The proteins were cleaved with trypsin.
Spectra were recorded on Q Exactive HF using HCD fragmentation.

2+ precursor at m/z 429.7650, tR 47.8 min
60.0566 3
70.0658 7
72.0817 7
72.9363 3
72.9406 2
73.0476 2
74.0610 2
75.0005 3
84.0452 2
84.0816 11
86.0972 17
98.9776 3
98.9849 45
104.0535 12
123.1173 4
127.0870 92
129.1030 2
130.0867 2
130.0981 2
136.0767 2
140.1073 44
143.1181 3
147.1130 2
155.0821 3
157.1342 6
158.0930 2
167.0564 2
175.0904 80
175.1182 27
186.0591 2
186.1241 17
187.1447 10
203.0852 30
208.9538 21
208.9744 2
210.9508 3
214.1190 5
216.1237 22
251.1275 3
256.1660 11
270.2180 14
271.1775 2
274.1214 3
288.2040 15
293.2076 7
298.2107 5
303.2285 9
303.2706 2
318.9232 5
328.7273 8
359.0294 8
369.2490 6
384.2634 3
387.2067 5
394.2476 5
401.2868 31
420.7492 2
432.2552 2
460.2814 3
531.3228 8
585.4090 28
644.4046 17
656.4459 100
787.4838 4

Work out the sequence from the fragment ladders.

The neutral mass of the precursor (m/z 429.7650, 2+) is 857.515 Da.

With water plus a proton (19.018) as the starting point, the y ladder from the C-terminus reads:
y1 175.1182: +156.1004 = R
y2 288.2040: +113.0858 = L/I
y3 401.2868: +113.0828 = L/I
y 585.4090: +184.1222 = a gap that fits A + L/I (order open)
y 656.4459: +71.0369 = A
y 787.4838: +131.0379 = M
Gap between the last y ion and the whole peptide (MH+): 71.04 = A

Here is the b series, read from the N-terminus and starting from a proton (1.007):
b2 203.0852: +202.0779 = a gap that fits A + M, or C + V, or D + S, or T + T (order open)
b3 274.1214: +71.0362 = A

So far the sequence reads AMA(184.1222 Da)LLR, with masses in place of the unread parts. Each L may be isoleucine.

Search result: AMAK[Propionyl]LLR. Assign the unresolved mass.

Gap 184.1222 -> K[Propionyl] (184.121)
Its calculated mass is 857.516 Da, and the precursor gives 857.515.

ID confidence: 90%
Identified fragments: {"Imm-L/I": 86.0972, "Imm-M": 104.0535, "y1-17": 158.0930, "a2": 175.0904, "y1": 175.1182, "b2": 203.0852, "internal-AK[Propionyl]": 256.1660, "internal-K[Propionyl]L-28": 270.2180, "y2-17": 271.1775, "b3": 274.1214, "y2": 288.2040, "y4^2": 293.2076, "internal-K[Propionyl]L": 298.2107, "y5^2": 328.7273, "internal-AK[Propionyl]L": 369.2490, "y3-17": 384.2634, "internal-MAK[Propionyl]": 387.2067, "y6^2": 394.2476, "y3": 401.2868, "y4": 585.4090, "y5": 656.4459, "y6": 787.4838}